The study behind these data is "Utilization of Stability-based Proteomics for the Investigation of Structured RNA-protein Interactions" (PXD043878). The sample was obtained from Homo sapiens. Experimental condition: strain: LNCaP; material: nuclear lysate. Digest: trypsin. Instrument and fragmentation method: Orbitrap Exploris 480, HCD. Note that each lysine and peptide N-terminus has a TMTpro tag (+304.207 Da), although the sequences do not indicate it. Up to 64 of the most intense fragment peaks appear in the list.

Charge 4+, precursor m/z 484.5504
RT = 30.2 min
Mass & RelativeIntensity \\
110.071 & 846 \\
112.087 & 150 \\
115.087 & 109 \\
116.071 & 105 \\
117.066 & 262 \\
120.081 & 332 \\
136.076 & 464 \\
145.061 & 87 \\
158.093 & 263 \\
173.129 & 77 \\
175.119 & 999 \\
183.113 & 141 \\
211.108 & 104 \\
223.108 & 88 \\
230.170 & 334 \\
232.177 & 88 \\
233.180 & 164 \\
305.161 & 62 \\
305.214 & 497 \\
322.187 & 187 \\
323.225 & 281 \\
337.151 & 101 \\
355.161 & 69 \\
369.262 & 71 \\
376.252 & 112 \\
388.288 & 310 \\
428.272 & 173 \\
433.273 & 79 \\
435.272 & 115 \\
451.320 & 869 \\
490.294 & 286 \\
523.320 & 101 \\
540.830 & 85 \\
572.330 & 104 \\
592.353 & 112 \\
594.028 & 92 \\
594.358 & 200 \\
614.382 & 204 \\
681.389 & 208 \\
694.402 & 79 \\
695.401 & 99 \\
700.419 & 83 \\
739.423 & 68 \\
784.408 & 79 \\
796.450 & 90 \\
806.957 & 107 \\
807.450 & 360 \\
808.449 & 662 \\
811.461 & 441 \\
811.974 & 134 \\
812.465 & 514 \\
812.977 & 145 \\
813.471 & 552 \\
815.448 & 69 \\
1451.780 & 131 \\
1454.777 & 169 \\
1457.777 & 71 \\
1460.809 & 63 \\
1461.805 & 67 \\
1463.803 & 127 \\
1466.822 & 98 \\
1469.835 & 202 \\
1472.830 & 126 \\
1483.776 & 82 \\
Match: KLDDTKFR [near certain]
Modifications: only the fixed ones | Monoisotopic mass: 1934.1771 Da | Error: -2.4 ppm | Measured neutral mass: 1934.172 Da | Residues whose order the peaks leave open: L2-D4, T5-K6
Peak identities: 112.09 (immonium R-17), 120.08 (immonium F), 158.09 (y1-17), 175.12 (y1), 305.16 (y2-17), 305.21 (cleaved tag), 322.19 (y2), 369.26 (b1^2), 428.27 (y4^2), 540.83 (b4^2)